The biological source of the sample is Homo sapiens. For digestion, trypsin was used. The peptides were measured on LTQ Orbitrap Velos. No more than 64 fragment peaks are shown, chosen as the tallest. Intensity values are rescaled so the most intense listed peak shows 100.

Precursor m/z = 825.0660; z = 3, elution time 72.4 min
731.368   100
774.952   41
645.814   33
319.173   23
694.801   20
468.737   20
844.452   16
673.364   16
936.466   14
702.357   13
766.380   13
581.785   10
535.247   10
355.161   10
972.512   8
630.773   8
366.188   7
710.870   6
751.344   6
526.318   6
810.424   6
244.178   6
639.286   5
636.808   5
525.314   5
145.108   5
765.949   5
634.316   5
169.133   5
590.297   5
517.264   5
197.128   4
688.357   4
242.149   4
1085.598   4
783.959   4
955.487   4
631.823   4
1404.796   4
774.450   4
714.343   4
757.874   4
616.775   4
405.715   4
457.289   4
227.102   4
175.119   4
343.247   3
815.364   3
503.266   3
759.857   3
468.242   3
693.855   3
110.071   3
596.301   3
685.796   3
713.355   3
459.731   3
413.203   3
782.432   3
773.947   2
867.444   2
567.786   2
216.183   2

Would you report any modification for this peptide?
Yes. Modification entry: an iTRAQ 4-plex tag on the N-terminus and phosphorylation on S8.

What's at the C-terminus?
Arginine [R].

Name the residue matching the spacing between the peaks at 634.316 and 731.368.
The gap equals 97.052 and corresponds to proline (P), which has a residue mass of 97.053.

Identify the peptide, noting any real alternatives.
[iTRAQ4plex]-VVNTDHGS[Phospho]PEQLQIPVTDSGR
Reliability: firm, 99%
Competing matches: nothing close

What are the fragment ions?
{"y7+": 731.368, "b11-H3PO4++": 645.814, "y3+": 319.173, "b11++": 694.801, "b8-H3PO4++": 468.737, "y8+": 844.452, "b5+": 673.364, "b8-H3PO4+": 936.466, "b12-H3PO4++": 702.357, "b13-H3PO4++": 766.380, "b10-H3PO4++": 581.785, "y5+": 535.247, "internal PEQ": 355.161, "y9+": 972.512, "b10++": 630.773, "y7++": 366.188, "b12++": 751.344, "b6+": 810.424, "b1+": 244.178, "cleaved tag": 145.108, "y6+": 634.316, "internal PV-CO": 169.133, "b9-H3PO4++": 517.264, "internal PV": 197.128, "internal QL": 242.149, "y10+": 1085.598, "y9-NH3+": 955.487, "y7-NH3+": 714.343, "b6++": 405.715, "b3+": 457.289, "internal PE": 227.102, "y1+": 175.119, "b2+": 343.247, "Imm-H": 110.071, "internal PEQLQ": 596.301, "b11-H2O++": 685.796, "y7-H2O+": 713.355, "internal PVTD": 413.203, "a6+": 782.432, "b7+": 867.444, "a1+": 216.183}

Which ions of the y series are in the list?
y1, y3, y5, y6, y7, y8, y9 and y10.